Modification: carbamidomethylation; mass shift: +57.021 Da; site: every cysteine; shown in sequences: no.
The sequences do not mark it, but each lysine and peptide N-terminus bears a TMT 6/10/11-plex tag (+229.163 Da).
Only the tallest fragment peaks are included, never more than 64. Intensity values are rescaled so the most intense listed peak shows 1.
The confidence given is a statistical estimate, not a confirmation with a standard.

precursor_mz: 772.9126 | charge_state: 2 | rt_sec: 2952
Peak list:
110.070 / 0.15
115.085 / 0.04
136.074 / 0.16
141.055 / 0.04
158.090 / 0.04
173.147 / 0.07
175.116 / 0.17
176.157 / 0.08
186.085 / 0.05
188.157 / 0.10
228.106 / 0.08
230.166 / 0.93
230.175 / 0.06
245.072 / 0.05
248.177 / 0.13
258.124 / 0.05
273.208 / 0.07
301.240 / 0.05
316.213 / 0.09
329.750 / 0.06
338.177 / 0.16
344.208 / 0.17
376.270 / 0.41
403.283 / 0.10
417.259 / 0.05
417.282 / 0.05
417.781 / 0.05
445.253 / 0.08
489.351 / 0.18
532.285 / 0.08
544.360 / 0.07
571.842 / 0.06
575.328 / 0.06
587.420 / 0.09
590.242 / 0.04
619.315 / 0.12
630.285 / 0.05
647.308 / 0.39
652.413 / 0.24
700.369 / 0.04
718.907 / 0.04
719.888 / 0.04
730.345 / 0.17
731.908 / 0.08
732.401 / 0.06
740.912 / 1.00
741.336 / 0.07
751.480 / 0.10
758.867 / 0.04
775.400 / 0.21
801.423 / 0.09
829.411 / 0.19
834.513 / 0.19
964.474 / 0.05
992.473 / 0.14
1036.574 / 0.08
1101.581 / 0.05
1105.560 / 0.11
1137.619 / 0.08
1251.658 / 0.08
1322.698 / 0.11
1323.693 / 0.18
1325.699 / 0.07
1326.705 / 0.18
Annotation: 740.912 = prec-CH4SO^2 | 230.166 = tag ion | 376.270 = y1 | 647.308 = b4 | 652.413 = y3 | 829.411 = b6-CH4SO | 834.513 = y5-CH4SO | 489.351 = y2 | 730.345 = b5-CH4SO | 344.208 = b1 | 136.074 = immonium Y | 992.473 = b7-CH4SO | 619.315 = a4 | 1105.560 = b8-CH4SO | 751.480 = y4 | 316.213 = a1 | 1036.574 = y7-CH4SO | 1137.619 = y8-CH4SO | 532.285 = b3 | 445.253 = b2 | 417.259 = a2 | 630.285 = b4-NH3
Best match: NTSDM[Oxidation]VYLK (prob. 0.99)
Mods: oxidation on M5
Mass error: -13.9 ppm
Bonds covered: 8 of 8
Protein: Disks large homolog 3 (Dlg3, P70175)
Organism: Mus musculus

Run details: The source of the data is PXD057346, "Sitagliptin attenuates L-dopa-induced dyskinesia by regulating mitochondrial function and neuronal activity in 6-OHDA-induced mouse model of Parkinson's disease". The sample is from Mus musculus. Sample details: run type: fraction series; material: striatum; mixed conditions: vehicle + L-dopa and sitagliptin + L-dopa; fraction: fraction 01. The protease here was trypsin. Instrument = Orbitrap Exploris 240; fragmentation = HCD.